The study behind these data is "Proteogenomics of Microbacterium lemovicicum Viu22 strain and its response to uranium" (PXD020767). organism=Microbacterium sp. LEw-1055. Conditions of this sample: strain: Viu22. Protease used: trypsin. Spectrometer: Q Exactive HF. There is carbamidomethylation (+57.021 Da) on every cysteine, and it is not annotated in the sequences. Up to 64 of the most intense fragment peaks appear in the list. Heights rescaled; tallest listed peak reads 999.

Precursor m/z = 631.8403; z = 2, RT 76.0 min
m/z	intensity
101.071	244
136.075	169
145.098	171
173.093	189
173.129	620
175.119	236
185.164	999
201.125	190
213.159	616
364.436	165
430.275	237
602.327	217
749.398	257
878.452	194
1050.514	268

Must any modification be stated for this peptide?
No.

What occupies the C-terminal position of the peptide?
Residue: arginine (R).

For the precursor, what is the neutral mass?
Evaluating 2 × (m/z − 1.00728) gives 1261.666 Da.

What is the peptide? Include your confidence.
LVTAEFGDLAAR 0.99

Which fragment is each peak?
y1: 175.119
y4: 430.275
y6: 602.327
y7: 749.398
y8: 878.452
y10: 1050.514
b2: 213.159
a2: 185.164
internal TA-CO: 145.098
internal TA: 173.093
internal VT-CO: 173.129
internal VT: 201.125

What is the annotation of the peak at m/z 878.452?
Peak at m/z 878.452, assigned y8: the last 8 residues (EFGDLAAR), charge 1+.

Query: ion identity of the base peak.
mz=185.164; ion=a2; description=the first 2 residues (LV), charge 1+, minus CO

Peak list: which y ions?
y1, y4, y6, y7, y8 and y10.